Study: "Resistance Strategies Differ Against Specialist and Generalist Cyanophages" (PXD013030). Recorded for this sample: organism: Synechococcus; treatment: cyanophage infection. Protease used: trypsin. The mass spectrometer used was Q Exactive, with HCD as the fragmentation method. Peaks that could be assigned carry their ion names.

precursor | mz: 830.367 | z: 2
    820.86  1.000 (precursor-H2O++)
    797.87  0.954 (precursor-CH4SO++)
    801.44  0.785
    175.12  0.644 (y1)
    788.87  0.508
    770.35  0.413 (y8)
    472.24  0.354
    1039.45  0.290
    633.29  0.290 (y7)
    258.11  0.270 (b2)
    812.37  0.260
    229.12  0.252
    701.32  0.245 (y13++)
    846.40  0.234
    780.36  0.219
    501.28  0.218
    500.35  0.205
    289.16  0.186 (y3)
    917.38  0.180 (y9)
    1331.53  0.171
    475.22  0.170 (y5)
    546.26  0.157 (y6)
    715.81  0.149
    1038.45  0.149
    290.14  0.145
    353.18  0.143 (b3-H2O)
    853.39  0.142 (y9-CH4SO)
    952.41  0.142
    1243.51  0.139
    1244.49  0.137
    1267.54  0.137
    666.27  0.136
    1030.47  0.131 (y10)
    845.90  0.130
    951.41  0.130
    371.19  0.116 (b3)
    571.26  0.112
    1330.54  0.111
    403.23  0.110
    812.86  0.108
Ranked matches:
- EQLEELM(ox)HSAGEGGR as its M+1 isotope (confidence 0.90)
Chemical formula: C66H107N21O27S | Monoisotopic mass: 1657.7366 Da | Explained intensity: 49% | Bonds covered: 10 of 14 | Precursor neutral mass: 1658.719 Da (M+1 peak)